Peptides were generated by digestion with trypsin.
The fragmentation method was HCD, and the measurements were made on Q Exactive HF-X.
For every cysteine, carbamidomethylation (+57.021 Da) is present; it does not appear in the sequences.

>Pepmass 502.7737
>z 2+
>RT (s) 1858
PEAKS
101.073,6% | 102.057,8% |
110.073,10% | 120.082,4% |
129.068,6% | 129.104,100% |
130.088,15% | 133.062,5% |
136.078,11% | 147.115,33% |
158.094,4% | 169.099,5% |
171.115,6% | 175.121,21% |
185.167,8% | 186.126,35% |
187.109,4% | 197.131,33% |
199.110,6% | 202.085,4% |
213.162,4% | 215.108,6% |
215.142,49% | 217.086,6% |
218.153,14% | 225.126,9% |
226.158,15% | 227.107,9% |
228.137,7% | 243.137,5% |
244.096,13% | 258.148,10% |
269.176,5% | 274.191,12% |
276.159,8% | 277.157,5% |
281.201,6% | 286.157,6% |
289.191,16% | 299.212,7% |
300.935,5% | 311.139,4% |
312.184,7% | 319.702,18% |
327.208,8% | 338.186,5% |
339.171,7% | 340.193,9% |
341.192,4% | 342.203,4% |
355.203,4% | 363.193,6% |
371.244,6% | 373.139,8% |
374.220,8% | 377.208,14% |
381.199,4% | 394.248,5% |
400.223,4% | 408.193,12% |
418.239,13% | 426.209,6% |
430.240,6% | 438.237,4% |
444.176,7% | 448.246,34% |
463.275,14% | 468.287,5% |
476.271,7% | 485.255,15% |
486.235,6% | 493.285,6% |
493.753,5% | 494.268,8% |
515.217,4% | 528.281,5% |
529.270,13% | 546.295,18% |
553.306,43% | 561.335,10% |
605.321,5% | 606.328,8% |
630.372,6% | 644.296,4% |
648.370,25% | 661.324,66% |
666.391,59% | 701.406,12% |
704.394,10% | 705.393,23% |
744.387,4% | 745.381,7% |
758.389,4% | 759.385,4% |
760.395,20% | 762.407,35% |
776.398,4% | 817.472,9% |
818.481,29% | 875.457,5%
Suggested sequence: EINSIATEK - very high
PTMs: none
Precursor mass error: +14.2 ppm
Cleavages seen: 7 of 8
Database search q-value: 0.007
Fragment matches: 147.115 is y1, 276.159 is y2, 377.208 is y3, 448.246 is y4, 561.335 is y5, 648.370 is y6, 762.407 is y7, 243.137 is b2, 129.104 is y1-H2O, 130.088 is y1-NH3, 258.148 is y2-H2O, 430.240 is y4-H2O, 745.381 is y7-NH3, 225.126 is b2-H2O, 339.171 is b3-H2O, 102.057 is a1, 215.142 is a2
Probably co-isolated: GKIVELSEK [z=2] - 186.126 is b2, 299.212 is b3, 363.193 is y3, 605.321 is y5, 704.394 is y6, 817.472 is y7